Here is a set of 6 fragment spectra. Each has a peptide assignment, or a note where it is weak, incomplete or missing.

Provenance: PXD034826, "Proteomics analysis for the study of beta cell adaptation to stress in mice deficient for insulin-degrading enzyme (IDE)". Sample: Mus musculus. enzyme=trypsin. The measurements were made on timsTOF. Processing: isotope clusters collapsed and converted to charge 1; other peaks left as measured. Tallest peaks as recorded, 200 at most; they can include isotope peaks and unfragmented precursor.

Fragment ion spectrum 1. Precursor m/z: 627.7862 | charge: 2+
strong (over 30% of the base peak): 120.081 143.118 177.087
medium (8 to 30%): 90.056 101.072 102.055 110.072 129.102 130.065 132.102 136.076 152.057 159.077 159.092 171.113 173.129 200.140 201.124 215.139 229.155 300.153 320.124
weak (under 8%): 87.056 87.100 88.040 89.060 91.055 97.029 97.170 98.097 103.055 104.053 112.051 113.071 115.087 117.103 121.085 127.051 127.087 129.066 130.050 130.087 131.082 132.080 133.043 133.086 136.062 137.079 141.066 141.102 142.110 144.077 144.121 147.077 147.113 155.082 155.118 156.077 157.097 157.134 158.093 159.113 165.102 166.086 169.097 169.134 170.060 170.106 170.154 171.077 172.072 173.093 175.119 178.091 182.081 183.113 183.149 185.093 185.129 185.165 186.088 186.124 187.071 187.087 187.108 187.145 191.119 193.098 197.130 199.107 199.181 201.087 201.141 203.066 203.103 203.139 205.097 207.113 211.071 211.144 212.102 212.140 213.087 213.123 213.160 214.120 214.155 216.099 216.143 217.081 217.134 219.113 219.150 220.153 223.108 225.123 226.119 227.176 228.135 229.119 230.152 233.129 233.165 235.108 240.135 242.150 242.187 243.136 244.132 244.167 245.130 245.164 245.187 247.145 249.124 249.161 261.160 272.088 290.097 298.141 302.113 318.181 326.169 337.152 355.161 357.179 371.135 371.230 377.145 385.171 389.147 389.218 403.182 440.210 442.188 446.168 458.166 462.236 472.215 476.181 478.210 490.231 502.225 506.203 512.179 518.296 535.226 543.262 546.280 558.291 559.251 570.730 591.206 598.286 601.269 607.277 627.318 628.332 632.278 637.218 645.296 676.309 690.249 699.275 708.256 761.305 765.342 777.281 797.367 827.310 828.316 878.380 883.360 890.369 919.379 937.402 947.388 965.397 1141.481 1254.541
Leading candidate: GIFGDWSDSISA
ID confidence: 99%
Theoretical neutral mass: 1253.5564 Da | Error: +1.1 ppm | Bonds covered: 7 of 11 | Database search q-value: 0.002 | Peptide ends: one end was not made by the enzyme
Peak labels:
Imm-D: 88.040
y1: 90.056
Imm-F: 120.081
Imm-F isotope: 121.085
a2: 143.118
a2 isotope: 144.121
y2-H2O: 159.077
Imm-W: 159.092
b2: 171.113
internal SI-CO: 173.129
y2: 177.087
y2 isotope: 178.091
internal SI-H2O: 183.113
internal SI: 201.124
internal SD: 203.066
internal FG: 205.097
internal IF-CO: 233.165
internal IF: 261.160
internal SDS-H2O: 272.088
internal SDS: 290.097
internal DW: 302.113
b3: 318.181
internal FGD: 320.124
internal DWS-H2O: 371.135
internal DWS: 389.147
internal SDSI: 403.182
internal GDWS: 446.168
a5: 462.236
b5-H2O: 472.215
internal WSDS: 476.181
b5: 490.231
internal FGDW: 506.203
b6: 676.309
y7: 765.342
y9-H2O: 919.379
a9: 937.402
b9-H2O: 947.388
b9: 965.397

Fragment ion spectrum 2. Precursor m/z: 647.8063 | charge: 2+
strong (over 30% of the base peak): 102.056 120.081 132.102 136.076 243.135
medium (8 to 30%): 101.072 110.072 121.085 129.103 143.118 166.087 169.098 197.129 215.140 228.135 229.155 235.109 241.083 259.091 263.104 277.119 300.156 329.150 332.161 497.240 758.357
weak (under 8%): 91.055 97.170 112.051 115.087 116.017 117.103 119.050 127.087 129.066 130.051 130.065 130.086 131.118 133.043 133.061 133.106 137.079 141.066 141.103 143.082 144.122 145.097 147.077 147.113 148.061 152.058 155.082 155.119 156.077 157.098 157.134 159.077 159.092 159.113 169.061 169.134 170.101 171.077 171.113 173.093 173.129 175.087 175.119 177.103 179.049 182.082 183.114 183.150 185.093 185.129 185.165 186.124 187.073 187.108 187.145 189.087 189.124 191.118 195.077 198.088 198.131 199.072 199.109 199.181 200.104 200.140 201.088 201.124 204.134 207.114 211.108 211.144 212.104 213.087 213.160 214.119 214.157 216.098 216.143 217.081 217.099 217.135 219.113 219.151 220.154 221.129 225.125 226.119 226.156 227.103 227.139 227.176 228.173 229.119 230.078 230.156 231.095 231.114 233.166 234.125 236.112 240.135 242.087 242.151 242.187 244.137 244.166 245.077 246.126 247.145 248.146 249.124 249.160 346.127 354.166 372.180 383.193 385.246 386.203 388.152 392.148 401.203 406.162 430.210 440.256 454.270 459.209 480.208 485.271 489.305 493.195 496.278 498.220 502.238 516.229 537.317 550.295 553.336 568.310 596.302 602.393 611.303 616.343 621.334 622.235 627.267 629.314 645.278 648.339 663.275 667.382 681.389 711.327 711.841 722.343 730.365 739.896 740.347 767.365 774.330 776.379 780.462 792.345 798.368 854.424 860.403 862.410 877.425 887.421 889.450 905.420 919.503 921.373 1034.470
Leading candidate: IEGLTDEFEEL
ID confidence: 95%
Theoretical neutral mass: 1293.5976 Da | Error: +0.3 ppm | Bonds covered: 7 of 10 | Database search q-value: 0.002 | Peptide ends: one end was not made by the enzyme
Peak labels:
Imm-E: 102.056
Imm-F: 120.081
Imm-F isotope: 121.085
y1: 132.102
y1 isotope: 133.106
a2: 215.140
a2 isotope: 216.143
b2-H2O: 225.125
b2: 243.135
b2 isotope: 244.137
b3: 300.156
internal TDE: 346.127
y3-H2O: 372.180
internal EFE-H2O: 388.152
internal DEF: 392.148
internal EGLT: 401.203
internal EFE: 406.162
internal LTDE: 459.209
internal TDEF: 493.195
b5-H2O: 496.278
b6-H2O: 611.303
b6: 629.314
a7: 730.365
b7-H2O: 740.347
b7: 758.357
b8-H2O: 887.421
b8: 905.420
b9: 1034.470

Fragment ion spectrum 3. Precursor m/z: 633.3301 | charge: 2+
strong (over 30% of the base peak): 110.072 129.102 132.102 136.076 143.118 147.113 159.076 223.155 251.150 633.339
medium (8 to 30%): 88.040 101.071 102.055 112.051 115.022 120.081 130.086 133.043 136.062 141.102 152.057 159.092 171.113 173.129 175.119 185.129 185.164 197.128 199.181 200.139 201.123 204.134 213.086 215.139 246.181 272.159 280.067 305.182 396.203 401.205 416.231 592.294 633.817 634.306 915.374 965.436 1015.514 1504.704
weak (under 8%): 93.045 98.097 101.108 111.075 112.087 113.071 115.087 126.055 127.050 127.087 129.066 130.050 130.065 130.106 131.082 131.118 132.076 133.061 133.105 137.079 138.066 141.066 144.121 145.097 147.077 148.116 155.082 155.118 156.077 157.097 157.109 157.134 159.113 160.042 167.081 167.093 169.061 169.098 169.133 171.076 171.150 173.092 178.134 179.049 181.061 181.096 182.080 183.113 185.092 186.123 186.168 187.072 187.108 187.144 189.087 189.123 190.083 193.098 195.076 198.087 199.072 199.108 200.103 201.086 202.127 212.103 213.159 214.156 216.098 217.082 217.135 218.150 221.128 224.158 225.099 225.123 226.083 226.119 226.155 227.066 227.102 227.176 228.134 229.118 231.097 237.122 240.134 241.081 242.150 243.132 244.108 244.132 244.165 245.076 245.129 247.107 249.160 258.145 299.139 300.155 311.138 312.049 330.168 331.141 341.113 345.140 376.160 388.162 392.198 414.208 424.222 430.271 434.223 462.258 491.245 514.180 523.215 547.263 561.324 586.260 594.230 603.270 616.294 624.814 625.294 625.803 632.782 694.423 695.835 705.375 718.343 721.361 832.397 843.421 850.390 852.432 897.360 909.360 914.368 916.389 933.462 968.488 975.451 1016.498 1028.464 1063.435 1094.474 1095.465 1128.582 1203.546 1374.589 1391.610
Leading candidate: unidentified

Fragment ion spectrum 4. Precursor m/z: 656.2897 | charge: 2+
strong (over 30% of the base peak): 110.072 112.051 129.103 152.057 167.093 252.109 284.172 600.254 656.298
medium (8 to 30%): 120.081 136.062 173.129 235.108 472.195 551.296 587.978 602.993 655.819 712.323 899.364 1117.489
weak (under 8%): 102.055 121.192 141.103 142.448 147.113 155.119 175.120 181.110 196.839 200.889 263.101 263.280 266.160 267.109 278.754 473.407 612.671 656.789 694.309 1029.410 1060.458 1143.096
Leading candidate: [Carbamidomethyl]-HGGYQPSDEHK
ID confidence: 40%
Other contenders: H[Carbamidomethyl]GGYQPSDEHK, 30%; other, 30%
Peak labels (first sequence):
Imm-E: 102.055
Imm-H: 110.072
y1-H2O: 129.103
y1: 147.113
a1: 167.093
b2: 252.109
y2-H2O: 266.160
internal EH: 267.109
y2: 284.172
b4: 472.195
b5: 600.254
y6-H2O: 694.309
y6: 712.323
b8: 899.364
y9: 1060.458
y10: 1117.489

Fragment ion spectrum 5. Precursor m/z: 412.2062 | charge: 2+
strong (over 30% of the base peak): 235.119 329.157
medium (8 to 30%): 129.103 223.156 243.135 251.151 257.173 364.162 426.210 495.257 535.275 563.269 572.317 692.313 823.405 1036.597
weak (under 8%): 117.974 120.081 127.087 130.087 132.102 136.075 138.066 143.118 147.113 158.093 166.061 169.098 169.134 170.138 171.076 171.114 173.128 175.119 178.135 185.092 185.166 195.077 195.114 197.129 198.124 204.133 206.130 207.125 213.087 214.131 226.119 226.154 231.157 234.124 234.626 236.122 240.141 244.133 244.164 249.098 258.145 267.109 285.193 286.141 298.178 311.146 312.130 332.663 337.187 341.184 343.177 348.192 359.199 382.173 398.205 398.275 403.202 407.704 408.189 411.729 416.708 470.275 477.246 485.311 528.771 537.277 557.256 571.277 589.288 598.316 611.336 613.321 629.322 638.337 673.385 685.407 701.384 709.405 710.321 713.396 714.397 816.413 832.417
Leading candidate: RGDPHEL
ID confidence: 90%
Theoretical neutral mass: 822.3984 Da | Error: -0.7 ppm | Bonds covered: 5 of 6 | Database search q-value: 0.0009 | Peptide ends: one end was not made by the enzyme
Peak labels:
y1: 132.102
internal DP-CO: 185.092
internal PH-CO: 207.125
internal DP: 213.087
b2: 214.131
internal PH: 235.119
internal PH isotope: 236.122
y2-H2O: 243.135
internal HE-H2O: 249.098
internal HE: 267.109
b3-H2O: 311.146
b3-NH3: 312.130
b3: 329.157
internal PHE: 364.162
y3: 398.205
p-H2O 2+: 403.202
b4: 426.210
y4-H2O: 477.246
y4: 495.257
a5: 535.275
b5: 563.269
b6: 692.313
p: 823.405

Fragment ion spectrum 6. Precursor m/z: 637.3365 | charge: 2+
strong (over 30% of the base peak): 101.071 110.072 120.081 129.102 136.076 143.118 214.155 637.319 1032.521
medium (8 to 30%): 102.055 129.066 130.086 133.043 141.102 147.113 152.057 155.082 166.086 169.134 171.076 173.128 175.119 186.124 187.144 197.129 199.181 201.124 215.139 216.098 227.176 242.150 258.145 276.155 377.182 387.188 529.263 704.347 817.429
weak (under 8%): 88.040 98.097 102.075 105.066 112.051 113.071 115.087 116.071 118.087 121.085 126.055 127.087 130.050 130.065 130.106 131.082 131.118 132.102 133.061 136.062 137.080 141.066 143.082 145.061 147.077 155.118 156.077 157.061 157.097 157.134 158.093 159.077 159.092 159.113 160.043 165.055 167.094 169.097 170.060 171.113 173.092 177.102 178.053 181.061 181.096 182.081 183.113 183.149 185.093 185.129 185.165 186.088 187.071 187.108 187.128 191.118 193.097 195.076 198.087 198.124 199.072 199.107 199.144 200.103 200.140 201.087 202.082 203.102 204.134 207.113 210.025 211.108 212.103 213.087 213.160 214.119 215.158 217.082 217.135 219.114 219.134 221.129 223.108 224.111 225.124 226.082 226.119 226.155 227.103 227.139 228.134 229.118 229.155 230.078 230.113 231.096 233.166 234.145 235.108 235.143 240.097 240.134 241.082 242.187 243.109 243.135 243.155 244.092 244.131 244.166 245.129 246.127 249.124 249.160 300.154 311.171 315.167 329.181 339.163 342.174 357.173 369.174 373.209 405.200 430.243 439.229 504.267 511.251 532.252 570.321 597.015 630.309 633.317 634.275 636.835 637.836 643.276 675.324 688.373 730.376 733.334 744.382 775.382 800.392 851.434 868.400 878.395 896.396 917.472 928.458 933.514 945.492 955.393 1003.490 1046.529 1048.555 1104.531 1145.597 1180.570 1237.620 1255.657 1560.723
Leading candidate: [Carbamidomethyl]-ALSQLAEVEEK
ID confidence: 85%
Other contenders: other, 15%
Theoretical neutral mass: 1272.6561 Da | Error: +1.8 ppm | Bonds covered: 10 of 10 | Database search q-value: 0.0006
Peak labels:
a1: 101.071
Imm-E: 102.055
a1 isotope: 102.075
b1: 129.066
y1-H2O: 129.102
y1-NH3: 130.086
y1: 147.113
a2: 214.155
a2 isotope: 215.158
b2: 242.150
y2-H2O: 258.145
y2: 276.155
internal AEV: 300.154
b3-H2O: 311.171
b3: 329.181
y3-H2O: 387.188
y3: 405.200
b4-H2O: 439.229
y4: 504.267
b5: 570.321
y5: 633.317
y6: 704.347
y7: 817.429
y8-NH3: 928.458
y8: 945.492
y9: 1032.521
y10: 1145.597